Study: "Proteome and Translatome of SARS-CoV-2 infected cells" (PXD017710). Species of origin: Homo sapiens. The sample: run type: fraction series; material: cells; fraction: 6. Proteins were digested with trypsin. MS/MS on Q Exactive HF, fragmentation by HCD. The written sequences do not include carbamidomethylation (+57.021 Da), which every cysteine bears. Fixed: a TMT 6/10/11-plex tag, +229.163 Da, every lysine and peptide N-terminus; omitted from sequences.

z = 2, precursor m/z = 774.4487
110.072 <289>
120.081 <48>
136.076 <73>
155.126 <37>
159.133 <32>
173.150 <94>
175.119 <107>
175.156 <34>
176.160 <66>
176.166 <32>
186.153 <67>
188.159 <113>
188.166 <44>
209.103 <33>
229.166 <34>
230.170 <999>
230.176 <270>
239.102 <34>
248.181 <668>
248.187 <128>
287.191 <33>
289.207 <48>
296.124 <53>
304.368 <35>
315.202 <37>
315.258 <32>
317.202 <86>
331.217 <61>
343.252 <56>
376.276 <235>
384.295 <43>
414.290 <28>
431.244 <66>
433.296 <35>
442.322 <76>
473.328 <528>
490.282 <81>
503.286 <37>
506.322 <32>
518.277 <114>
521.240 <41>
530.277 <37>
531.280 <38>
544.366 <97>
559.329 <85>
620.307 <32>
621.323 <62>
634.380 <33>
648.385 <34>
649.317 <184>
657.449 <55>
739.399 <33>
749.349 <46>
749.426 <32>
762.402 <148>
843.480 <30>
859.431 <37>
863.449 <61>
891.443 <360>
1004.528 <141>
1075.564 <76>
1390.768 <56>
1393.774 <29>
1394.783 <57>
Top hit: SNSMLELAPK
ID confidence: very high, 99%
PTMs: only the fixed ones | Elemental formula: C62[13C]8H120N14[15N]2O20S | Share of listed intensity explained: 51% | Backbone bonds with an ion: 9 of 9 | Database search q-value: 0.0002 | From protein: Cingulin (CGN, Q9P2M7) | Residues: 153-162 | Protein's organism: Homo sapiens | Measured neutral mass: 1546.883 Da
Matched peaks:
110.072 <289> (n/a)
120.081 <48> (n/a)
136.076 <73> (n/a)
155.126 <37> (n/a)
159.133 <32> (n/a)
173.150 <94> (n/a)
175.119 <107> (n/a)
175.156 <34> (n/a)
176.160 <66> (n/a)
176.166 <32> (n/a)
186.153 <67> (n/a)
188.159 <113> (n/a)
188.166 <44> (n/a)
209.103 <33> (n/a)
229.166 <34> (n/a)
230.170 <999> (tag ion)
230.176 <270> (n/a)
239.102 <34> (n/a)
248.181 <668> (n/a)
248.187 <128> (n/a)
287.191 <33> (n/a)
289.207 <48> (a1)
296.124 <53> (n/a)
304.368 <35> (n/a)
315.202 <37> (n/a)
315.258 <32> (n/a)
317.202 <86> (b1)
331.217 <61> (n/a)
343.252 <56> (n/a)
376.276 <235> (y1)
384.295 <43> (n/a)
414.290 <28> (n/a)
431.244 <66> (b2)
433.296 <35> (n/a)
442.322 <76> (n/a)
473.328 <528> (y2)
490.282 <81> (a3)
503.286 <37> (n/a)
506.322 <32> (n/a)
518.277 <114> (b3)
521.240 <41> (n/a)
530.277 <37> (n/a)
531.280 <38> (n/a)
544.366 <97> (y3)
559.329 <85> (y8^2)
620.307 <32> (n/a)
621.323 <62> (a4)
634.380 <33> (n/a)
648.385 <34> (n/a)
649.317 <184> (b4)
657.449 <55> (y4)
739.399 <33> (n/a)
749.349 <46> (n/a)
749.426 <32> (n/a)
762.402 <148> (b5)
843.480 <30> (n/a)
859.431 <37> (n/a)
863.449 <61> (a6)
891.443 <360> (b6)
1004.528 <141> (b7)
1075.564 <76> (b8)
1390.768 <56> (n/a)
1393.774 <29> (n/a)
1394.783 <57> (n/a)